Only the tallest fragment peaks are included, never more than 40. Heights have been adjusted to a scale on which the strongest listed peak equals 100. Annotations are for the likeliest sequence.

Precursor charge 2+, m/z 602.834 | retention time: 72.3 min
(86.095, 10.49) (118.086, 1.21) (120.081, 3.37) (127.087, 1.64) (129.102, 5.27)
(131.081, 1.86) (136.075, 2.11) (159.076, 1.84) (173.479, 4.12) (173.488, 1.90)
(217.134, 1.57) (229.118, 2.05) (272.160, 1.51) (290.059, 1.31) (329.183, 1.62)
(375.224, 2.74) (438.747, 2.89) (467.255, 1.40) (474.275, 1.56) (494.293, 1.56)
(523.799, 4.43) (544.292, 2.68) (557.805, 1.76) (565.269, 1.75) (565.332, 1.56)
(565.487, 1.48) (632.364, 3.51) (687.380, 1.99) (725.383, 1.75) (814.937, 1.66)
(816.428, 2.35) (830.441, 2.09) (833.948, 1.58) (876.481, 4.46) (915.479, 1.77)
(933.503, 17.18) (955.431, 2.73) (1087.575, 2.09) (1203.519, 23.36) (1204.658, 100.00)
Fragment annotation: 118.086: y1 +V, 375.224: y3 +KE, 632.364: y6 +SGL, 876.481: y8 +PF, 438.747: y8++, 933.503: y9 +G, 467.255: y9++, 523.799: y10++ +I, 159.076: b2 +SA, 272.160: b3 +I, 329.183: b4 +G, 830.441: b9, 1087.575: b11 +KE, 544.292: b11++, 229.118: y2-H2O, 131.081: a2, 1204.658: precursor, 86.095: imm(L/I), 120.081: imm(F)
Leading candidate: SAIGPFSGLKEV
Confidence in the match: secure, 99%
Next best: -
Mods: none
Chemical formula: C55H89N13O17
Calculated monoisotopic mass: 1203.6499 Da
Share of listed intensity explained: 72%
Backbone bonds with an ion: 6 of 11
From protein: KRR1 small subunit processome component homolog (KRR1, Q13601)
Protein's organism: Homo sapiens
Order not fixed by the main ion series: S1-A2, P5-F6, S7-L9, K10-E11

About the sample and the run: The sample analysed here came from Homo sapiens. The peptides under study were measured in the absence of a protease digestion step. The instrument was Orbitrap Fusion.